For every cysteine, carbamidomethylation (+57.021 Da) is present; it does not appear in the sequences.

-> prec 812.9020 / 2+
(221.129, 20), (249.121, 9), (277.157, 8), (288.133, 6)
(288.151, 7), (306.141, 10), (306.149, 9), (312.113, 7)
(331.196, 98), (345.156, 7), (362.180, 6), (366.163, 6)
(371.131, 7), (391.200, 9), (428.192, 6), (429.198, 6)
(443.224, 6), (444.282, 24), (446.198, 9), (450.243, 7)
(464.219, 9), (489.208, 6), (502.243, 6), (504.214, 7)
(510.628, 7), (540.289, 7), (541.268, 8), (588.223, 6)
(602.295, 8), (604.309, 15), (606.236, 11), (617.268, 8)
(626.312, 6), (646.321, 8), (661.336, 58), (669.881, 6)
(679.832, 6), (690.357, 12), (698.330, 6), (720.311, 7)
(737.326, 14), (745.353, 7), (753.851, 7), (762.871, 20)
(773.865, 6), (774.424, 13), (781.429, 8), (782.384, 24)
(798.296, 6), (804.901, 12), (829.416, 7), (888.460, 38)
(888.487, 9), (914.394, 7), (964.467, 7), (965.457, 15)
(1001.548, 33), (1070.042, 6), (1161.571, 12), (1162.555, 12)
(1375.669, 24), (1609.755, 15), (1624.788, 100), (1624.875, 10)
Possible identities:
  TFGGTCLNIGCIPSK, probability 0.90
Modifications: only the fixed ones
Elemental formula: C69H113N19O22S2
Precursor neutral mass: 1623.789 Da
Residues whose order the peaks leave open: T1-F2, G4-T5, P13-K15
Annotated peaks: {"221.129": "a2", "249.121": "b2", "288.133": "b3-H2O", "306.141": "b3", "331.196": "y3", "345.156": "b4-H2O", "444.282": "y4", "446.198": "b5-H2O", "464.219": "b5", "489.208": "TCLN internal", "604.309": "y5", "606.236": "b6-H2O", "661.336": "y6", "679.832": "y13-H2O^2+", "737.326": "b7", "753.851": "y14-NH3^2+", "774.424": "y7", "888.460": "y8", "964.467": "b9", "1001.548": "y9", "1161.571": "y10", "1624.788": "precursor"}

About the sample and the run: The origin of the sample is Brucella abortus. The sample: material: cell lysate; extract: Strep-tag affinity pull-down of MpcA (MagStrep XT beads). Protein digestion was performed with trypsin. The measurements were made on timsTOF Pro.